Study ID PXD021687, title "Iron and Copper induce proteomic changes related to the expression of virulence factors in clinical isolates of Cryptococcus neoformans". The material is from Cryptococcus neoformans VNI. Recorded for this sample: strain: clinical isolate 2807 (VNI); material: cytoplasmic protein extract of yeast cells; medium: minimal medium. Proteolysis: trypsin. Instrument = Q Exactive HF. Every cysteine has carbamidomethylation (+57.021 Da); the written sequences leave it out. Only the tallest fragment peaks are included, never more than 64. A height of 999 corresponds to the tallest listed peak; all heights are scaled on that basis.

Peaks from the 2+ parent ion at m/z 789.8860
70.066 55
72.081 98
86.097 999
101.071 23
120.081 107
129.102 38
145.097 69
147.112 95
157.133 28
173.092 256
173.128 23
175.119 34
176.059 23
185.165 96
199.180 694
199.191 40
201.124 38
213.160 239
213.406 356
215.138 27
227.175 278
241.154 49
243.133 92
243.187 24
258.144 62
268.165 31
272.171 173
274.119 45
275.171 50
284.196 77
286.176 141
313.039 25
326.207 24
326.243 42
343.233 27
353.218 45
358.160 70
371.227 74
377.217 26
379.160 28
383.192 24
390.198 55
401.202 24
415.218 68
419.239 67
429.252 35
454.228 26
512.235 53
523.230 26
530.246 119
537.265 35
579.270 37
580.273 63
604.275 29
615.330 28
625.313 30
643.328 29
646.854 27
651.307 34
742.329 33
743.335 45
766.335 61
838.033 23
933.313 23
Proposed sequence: TALEDIAVDNFDQK, probability 99%
Modified residues: none
Formula: C68H107N17O26
Monoisotopic mass: 1577.7573 Da
Mass error: +0.1 ppm
Cleavages seen: 11 of 13
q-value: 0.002
Peptide ends: one end was not made by the enzyme
Assigned peaks: imm(V) = 72.081 | imm(L/I) = 86.097 | imm(Q) = 101.071 | imm(F) = 120.081 | y_1-H2O = 129.102 | a_2 = 145.097 | y_1 = 147.112 | b_2 = 173.092 | internal LE-CO = 215.138 | internal LE = 243.133 | y_2-NH3 = 258.144 | b_3-H2O = 268.165 | y_2 = 275.171 | internal IAV = 284.196 | b_3 = 286.176 | internal LED = 358.160 | y_3 = 390.198 | b_4 = 415.218 | b_5-H2O = 512.235 | b_5 = 530.246 | y_4 = 537.265 | a_6 = 615.330 | b_6-H2O = 625.313 | b_6 = 643.328 | y_5 = 651.307 | y_6 = 766.335